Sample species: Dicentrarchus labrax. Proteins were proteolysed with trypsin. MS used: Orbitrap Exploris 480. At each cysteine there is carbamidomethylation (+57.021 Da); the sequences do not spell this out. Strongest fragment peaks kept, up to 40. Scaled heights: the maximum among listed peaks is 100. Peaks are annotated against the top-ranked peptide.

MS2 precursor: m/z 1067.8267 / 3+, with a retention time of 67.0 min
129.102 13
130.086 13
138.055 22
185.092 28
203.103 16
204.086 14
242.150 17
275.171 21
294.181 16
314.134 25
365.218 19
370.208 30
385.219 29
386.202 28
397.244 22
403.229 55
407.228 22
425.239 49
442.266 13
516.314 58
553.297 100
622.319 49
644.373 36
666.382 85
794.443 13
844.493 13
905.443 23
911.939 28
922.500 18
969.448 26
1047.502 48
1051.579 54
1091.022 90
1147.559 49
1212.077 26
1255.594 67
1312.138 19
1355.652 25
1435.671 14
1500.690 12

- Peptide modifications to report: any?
  No, nothing to report.

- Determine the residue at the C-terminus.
  Residue: lysine (K).

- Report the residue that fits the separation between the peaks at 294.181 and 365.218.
  The gap amounts to 71.037; the matching residue is alanine (A) at residue mass 71.037.

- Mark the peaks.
  y2 (294.181) | y3 (365.218) | y6 (622.319) | y9 (905.443) | y17^2 (911.939) | y18^2 (969.448) | y20^2 (1047.502) | y21^2 (1091.022) | y22^2 (1147.559) | y23^2 (1212.077) | y24^2 (1255.594) | y25^2 (1312.138) | y26^2 (1355.652) | y27^2 (1435.671) | b2 (203.103) | y1-H2O (129.102) | y1-NH3 (130.086) | b2-H2O (185.092) | b3-H2O (314.134)

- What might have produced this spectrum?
  1. TTECSLSEISGVDAEGNQVYRPADGAEAFK | high, 99%

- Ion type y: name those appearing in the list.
  y2, y3, y6, y9, y17, y18, y20, y21, y22, y23, y24, y25, y26 and y27.

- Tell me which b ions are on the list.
  b2.